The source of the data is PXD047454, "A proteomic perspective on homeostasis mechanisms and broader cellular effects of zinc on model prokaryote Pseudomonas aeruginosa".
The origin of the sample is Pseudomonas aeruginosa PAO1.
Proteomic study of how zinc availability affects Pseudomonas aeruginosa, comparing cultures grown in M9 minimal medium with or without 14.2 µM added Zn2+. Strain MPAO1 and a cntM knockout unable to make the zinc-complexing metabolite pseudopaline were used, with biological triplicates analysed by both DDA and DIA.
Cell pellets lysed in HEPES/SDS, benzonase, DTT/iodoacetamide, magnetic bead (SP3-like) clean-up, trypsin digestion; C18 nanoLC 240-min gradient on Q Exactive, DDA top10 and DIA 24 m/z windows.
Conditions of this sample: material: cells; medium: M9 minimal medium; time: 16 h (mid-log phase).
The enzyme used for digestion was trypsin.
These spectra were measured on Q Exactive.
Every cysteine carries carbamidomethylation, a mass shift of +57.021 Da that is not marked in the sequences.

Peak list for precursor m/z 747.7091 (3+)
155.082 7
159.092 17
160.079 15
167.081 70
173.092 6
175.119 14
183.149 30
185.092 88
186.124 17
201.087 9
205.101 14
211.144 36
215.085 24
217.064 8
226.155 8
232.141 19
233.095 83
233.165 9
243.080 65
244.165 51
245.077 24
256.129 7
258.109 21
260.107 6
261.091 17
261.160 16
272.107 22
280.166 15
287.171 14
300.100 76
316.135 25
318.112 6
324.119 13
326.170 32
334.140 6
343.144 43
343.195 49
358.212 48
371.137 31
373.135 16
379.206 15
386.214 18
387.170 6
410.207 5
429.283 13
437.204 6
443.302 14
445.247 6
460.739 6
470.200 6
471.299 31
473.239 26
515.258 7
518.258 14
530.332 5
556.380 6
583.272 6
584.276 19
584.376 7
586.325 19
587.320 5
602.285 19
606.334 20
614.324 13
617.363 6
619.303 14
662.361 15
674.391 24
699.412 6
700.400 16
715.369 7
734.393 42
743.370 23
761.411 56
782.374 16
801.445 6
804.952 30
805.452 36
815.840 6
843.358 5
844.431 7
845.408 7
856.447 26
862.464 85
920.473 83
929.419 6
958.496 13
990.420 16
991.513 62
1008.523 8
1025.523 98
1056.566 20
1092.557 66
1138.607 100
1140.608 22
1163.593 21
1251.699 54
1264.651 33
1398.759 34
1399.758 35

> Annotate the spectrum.
1138.607 -> y11 | 1025.523 -> y10 | 862.464 -> y9 | 233.095 -> a2 | 300.100 -> b3-H2O | 243.080 -> b2-H2O | 761.411 -> y8 | 1251.699 -> y12 | 244.165 -> y2 | 358.212 -> internal PLF | 805.452 -> y15++ 13C | 1399.758 -> y13 13C | 1398.759 -> y13 | 326.170 -> internal DPL | 371.137 -> b4-H2O | 471.299 -> internal PLFI | 804.952 -> y15++ | 473.239 -> internal DPLF | 674.391 -> y7 | 258.109 -> internal GAE | 261.091 -> b2 | 373.135 -> internal GAED | 990.420 -> b9 | 287.171 -> internal TGK | 429.283 -> y4 | 226.155 -> y2-H2O | 617.363 -> y6 | 318.112 -> b3 | 260.107 -> internal MGA | 843.358 -> b8 | 530.332 -> y5

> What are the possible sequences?
EMGAEDPLFILYTSGSTGKPK
Confidence: 99%

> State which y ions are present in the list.
y2, y4, y5, y6, y7, y8, y9, y10, y11, y12, y13 and y15.

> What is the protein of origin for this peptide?
Acetyl-coenzyme A synthetase 1 (acsA1, Q9I558), residues 252 to 272.

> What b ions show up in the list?
b2, b3, b8 and b9.

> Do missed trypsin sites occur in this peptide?
No missed sites.